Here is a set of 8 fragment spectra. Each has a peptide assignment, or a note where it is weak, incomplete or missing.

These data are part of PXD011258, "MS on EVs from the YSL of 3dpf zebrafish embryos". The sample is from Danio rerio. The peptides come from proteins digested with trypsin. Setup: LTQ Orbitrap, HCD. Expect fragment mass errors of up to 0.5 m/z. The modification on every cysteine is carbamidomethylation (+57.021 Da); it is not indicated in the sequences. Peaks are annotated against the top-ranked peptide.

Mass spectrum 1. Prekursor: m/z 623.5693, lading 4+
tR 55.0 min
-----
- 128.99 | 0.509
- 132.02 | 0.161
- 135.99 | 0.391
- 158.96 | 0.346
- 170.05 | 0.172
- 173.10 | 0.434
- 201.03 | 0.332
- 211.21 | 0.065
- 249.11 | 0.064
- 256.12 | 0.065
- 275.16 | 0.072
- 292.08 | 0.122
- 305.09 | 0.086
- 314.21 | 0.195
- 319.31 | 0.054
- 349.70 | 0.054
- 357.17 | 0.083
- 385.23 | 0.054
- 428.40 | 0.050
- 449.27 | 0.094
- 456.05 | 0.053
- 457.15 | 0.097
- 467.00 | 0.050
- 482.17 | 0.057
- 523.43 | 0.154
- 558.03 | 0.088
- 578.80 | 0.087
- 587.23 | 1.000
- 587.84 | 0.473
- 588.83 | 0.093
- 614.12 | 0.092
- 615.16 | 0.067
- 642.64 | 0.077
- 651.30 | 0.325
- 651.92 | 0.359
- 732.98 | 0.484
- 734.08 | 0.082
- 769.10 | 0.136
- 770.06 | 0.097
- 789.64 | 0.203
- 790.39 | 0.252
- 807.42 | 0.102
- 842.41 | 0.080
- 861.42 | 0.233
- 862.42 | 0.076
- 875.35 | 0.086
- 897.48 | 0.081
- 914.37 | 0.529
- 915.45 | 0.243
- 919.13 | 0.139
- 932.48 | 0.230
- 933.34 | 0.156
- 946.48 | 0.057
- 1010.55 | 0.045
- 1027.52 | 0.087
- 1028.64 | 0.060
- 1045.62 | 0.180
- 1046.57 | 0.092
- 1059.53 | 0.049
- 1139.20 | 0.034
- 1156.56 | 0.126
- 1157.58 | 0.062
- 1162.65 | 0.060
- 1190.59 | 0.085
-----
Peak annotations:
y7+: 807.42
y8++ +R: 482.17
y10++ +PL: 587.23
y11++ +K: 651.30
y12++ +Y: 732.98
y13++ +L: 789.64
y15++ +GD: 875.35
y16++ +S: 919.13
y20+++: 769.10
b3+ +WNR: 457.15
b8+: 914.37
b9+ +L: 1027.52
b10+ +Y: 1190.59
y2-NH3+: 305.09
y7-NH3+: 790.39
y8-NH3+: 946.48
y9-NH3+: 1059.53
y10-NH3+: 1156.56
b8-NH3+: 897.48
b9-NH3+: 1010.55
imm Y: 135.99
imm W: 158.96
b8+ iso1: 915.45
y10-NH3+ iso1: 1157.58
Best match: WNRTPSGDLYKPLRAEGNNFR (99%)
Modifications: none; Error: -1.4 ppm; Backbone bonds with an ion: 10 of 20

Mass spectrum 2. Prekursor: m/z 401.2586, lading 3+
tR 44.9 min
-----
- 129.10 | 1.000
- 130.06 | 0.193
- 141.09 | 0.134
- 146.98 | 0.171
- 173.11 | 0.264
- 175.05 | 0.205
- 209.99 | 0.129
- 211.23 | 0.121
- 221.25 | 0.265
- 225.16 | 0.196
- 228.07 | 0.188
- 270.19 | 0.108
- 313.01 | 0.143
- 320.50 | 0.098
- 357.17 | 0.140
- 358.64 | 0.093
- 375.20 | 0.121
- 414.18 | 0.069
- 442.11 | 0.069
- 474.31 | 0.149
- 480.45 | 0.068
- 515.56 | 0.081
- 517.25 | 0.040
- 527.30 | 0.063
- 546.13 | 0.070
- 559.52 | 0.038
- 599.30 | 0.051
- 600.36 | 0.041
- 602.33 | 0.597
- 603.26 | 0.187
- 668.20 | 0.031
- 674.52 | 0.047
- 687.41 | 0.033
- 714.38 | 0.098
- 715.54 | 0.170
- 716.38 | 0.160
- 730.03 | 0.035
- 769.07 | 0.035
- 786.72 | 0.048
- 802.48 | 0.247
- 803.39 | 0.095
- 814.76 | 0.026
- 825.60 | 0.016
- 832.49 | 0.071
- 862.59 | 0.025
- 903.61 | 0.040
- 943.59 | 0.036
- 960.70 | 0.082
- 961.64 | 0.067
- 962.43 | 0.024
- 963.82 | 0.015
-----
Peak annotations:
y1+ +K: 146.98
y4+ +IRV: 515.56
y5+ +S: 602.33
y6+ +L: 715.54
y6++: 358.64
y7+ +S: 802.48
y8+ +T: 903.61
y9+ +G: 960.70
b7+: 687.41
y1-H2O+: 129.10
y2-H2O+: 228.07
y9-NH3+: 943.59
b2-NH3+: 225.16
y5+ iso1: 603.26
y7+ iso1: 803.39
Best match: IKGTSLSIRVK (95%)
Modifications: none; Error: -1.2 ppm; Backbone bonds with an ion: 7 of 10

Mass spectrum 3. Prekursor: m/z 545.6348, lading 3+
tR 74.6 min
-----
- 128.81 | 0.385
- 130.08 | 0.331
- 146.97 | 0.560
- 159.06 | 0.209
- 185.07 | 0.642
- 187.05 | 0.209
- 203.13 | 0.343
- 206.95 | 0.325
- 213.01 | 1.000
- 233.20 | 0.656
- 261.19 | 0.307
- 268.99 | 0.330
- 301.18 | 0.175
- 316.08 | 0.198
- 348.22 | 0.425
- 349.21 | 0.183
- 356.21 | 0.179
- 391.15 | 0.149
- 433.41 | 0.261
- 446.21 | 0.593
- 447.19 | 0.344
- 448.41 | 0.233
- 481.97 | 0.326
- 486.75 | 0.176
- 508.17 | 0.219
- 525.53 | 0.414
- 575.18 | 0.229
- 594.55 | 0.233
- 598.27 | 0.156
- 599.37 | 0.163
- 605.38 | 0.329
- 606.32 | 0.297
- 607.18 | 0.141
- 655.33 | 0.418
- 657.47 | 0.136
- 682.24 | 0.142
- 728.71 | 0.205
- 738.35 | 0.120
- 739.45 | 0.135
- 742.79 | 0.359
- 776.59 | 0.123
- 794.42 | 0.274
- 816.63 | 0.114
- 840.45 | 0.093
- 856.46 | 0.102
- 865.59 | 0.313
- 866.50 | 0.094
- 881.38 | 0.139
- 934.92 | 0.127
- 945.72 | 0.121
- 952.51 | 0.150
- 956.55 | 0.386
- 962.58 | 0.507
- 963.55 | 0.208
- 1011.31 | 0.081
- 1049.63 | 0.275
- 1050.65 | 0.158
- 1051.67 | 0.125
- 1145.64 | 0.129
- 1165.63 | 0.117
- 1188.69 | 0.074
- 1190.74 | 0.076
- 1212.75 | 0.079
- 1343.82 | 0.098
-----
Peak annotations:
y1+ +K: 146.97
y6+: 728.71
y7+ +H: 865.59
y7++: 433.41
y8+ +P: 962.58
y8++: 481.97
y9+ +S: 1049.63
y9++: 525.53
y10+ +Y: 1212.75
y11++ +P: 655.33
y13+++ +PD: 508.17
b10++: 575.18
y3-NH3+: 356.21
y7+ iso1: 866.50
y8+ iso1: 963.55
y9+ iso1: 1050.65
Best match: IPDPYSPHIQNLLK (99%)
Modifications: none; Error: -0.1 ppm; Backbone bonds with an ion: 9 of 13

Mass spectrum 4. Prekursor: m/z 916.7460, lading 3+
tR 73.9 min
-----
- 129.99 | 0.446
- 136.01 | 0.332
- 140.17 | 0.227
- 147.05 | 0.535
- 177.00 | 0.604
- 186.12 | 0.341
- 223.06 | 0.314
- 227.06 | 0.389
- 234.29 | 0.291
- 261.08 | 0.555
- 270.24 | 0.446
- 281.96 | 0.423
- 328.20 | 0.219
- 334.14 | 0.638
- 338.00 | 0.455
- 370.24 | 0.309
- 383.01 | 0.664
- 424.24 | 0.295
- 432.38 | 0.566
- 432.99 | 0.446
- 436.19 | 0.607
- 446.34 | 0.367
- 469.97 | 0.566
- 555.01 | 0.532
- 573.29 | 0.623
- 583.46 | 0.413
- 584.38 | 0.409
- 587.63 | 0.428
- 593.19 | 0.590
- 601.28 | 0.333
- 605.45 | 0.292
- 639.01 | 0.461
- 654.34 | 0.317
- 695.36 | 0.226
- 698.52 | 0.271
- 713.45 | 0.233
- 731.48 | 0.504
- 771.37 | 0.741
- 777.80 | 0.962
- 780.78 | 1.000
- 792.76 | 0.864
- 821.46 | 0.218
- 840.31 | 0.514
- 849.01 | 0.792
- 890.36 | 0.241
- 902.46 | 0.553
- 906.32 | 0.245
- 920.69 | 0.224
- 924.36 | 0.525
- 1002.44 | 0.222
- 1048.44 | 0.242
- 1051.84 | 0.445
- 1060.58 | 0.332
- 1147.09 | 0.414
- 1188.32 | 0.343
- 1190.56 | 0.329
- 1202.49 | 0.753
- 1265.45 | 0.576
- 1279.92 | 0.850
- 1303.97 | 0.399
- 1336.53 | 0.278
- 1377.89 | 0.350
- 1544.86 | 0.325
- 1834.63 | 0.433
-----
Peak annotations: none
Best match: no peptide assigned

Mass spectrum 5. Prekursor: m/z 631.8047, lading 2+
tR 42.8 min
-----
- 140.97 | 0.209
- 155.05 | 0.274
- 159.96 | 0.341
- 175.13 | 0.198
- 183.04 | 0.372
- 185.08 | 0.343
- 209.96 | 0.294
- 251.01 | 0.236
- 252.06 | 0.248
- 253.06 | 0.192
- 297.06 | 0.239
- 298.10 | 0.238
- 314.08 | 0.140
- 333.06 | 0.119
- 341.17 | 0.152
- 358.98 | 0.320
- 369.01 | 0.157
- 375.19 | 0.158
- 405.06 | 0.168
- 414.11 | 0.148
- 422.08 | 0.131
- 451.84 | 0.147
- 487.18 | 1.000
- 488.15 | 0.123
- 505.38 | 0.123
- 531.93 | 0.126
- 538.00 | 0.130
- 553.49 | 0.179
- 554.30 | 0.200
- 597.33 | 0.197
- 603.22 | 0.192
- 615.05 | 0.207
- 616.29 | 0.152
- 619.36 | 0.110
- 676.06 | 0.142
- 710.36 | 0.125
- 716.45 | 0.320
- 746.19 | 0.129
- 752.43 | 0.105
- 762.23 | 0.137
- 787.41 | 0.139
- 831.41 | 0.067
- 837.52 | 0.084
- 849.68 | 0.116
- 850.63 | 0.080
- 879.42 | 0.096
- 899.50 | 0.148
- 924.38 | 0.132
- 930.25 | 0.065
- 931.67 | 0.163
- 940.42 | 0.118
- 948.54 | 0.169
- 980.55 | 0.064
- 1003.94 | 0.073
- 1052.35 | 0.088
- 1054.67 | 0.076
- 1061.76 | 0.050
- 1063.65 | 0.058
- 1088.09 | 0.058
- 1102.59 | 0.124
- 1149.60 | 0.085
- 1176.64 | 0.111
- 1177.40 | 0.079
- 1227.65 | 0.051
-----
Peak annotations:
y3+ +GEK: 333.06
y5+ +PG: 487.18
y6+ +Q: 615.05
y7+ +F: 762.23
y9+ +VS: 948.54
y10+ +D: 1063.65
b4+: 414.11
b9+: 930.25
y6-H2O+: 597.33
y8-H2O+: 831.41
b2-NH3+: 183.04
b3-H2O+: 297.06
y5+ iso1: 488.15
Best match: QADVSFQPGGEK (90%)
Modifications: none; Error: +0.8 ppm; Backbone bonds with an ion: 7 of 11

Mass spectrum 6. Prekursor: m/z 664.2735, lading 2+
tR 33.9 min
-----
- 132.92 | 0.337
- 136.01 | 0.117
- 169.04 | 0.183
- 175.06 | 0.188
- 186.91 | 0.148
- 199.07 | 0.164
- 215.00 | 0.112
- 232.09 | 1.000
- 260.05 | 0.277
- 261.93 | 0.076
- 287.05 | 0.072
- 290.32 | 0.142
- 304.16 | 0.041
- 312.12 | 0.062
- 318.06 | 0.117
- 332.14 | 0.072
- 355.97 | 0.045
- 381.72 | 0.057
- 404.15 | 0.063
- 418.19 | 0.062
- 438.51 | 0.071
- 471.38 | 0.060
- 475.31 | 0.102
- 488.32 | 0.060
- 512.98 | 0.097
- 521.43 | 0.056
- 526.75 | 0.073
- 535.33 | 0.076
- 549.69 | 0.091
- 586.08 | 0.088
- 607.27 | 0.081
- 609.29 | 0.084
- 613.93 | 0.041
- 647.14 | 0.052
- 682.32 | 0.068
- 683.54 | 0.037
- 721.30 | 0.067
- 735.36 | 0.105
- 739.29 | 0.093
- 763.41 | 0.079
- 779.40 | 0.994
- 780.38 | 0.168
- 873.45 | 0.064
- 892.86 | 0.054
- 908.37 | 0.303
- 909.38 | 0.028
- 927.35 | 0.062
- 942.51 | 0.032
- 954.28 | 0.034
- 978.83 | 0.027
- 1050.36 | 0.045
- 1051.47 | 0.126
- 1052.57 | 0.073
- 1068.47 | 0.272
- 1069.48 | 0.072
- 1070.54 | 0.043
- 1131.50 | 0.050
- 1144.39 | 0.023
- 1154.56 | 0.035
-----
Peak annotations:
y1+ +R: 175.06
y2+ +E: 304.16
y6+: 682.32
y7+ +P: 779.40
y8+ +E: 908.37
y9+ +C: 1068.47
b2+ +CV: 260.05
y2-NH3+: 287.05
y5-H2O+: 607.27
y9-H2O+: 1050.36
y9-NH3+: 1051.47
a1+: 132.92
a2+: 232.09
imm Y: 136.01
y7+ iso1: 780.38
y8+ iso1: 909.38
y9-NH3+ iso1: 1052.57
y9+ iso1: 1069.48
Best match: CVCEPGYTGER (90%)
Modifications: only the fixed ones; Error: -0.6 ppm; Backbone bonds with an ion: 6 of 10

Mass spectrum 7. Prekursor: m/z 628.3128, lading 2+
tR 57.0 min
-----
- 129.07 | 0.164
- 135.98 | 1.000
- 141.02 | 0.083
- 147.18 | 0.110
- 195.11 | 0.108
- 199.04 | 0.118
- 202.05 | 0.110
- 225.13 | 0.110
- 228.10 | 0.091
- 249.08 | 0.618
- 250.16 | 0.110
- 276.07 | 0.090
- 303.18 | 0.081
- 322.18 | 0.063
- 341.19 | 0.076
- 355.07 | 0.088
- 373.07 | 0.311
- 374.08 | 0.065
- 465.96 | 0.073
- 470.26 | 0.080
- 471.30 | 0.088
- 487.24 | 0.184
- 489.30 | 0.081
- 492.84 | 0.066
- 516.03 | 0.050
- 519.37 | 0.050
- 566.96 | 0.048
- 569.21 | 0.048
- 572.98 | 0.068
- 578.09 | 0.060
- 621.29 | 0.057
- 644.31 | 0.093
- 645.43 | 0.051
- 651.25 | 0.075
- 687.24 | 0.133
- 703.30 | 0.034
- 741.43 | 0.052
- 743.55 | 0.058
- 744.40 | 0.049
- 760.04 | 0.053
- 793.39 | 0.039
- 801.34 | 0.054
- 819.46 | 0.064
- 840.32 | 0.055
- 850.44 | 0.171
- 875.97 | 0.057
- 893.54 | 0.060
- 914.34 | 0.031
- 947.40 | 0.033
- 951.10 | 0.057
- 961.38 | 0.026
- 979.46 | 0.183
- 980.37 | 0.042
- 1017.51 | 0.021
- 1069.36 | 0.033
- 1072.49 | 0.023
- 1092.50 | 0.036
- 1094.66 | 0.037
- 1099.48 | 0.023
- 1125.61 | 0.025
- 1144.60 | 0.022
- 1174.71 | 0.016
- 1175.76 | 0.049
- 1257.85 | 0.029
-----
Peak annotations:
y1+ +K: 147.18
y2+ +E: 276.07
y3+ +P: 373.07
y4+ +N: 487.24
y6+ +SI: 687.24
y7+ +Y: 850.44
y8+ +E: 979.46
b4+: 569.21
y1-H2O+: 129.07
y3-H2O+: 355.07
y4-NH3+: 470.26
y8-H2O+: 961.38
a2+: 249.08
a6+: 741.43
y3+ iso1: 374.08
Best match: YLEYSINPEK (99%)
Modifications: none; Error: -1.7 ppm; Backbone bonds with an ion: 7 of 9

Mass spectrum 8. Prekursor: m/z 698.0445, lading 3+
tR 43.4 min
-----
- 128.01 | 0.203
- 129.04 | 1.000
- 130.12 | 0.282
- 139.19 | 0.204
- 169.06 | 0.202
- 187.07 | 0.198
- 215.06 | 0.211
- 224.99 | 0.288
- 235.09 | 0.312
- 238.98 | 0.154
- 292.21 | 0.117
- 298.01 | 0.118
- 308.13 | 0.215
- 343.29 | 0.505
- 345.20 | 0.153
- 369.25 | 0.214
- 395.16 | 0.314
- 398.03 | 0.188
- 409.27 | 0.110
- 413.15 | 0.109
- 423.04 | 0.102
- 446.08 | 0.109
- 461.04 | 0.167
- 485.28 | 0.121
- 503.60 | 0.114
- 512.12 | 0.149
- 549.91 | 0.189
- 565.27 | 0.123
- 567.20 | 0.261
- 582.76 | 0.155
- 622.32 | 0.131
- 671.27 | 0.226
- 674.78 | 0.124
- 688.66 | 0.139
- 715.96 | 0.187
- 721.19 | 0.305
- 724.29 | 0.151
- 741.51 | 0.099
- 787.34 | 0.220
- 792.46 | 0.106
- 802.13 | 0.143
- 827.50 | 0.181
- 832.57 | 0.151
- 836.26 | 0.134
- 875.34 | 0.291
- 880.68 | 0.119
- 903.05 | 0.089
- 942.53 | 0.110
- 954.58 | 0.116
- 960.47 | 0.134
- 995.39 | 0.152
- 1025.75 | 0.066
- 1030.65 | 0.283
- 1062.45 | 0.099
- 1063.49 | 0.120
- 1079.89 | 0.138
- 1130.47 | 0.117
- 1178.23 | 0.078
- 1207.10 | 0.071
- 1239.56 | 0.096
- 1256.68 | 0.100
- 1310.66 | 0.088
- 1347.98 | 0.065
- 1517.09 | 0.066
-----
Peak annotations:
y10+: 1030.65
y12+ +LL: 1256.68
b2+ +DV: 215.06
b6++: 369.25
b9+ +VLL: 1062.45
b10++ +A: 567.20
b12++ +SK: 674.78
y1-H2O+: 129.04
a2+: 187.07
y3+ or b3+: 343.29
y16++ or b16++: 875.34
Best match: DVKPHCVLLASKENSAPVK (90%)
Modifications: only the fixed ones; Error: -1.4 ppm; Backbone bonds with an ion: 6 of 18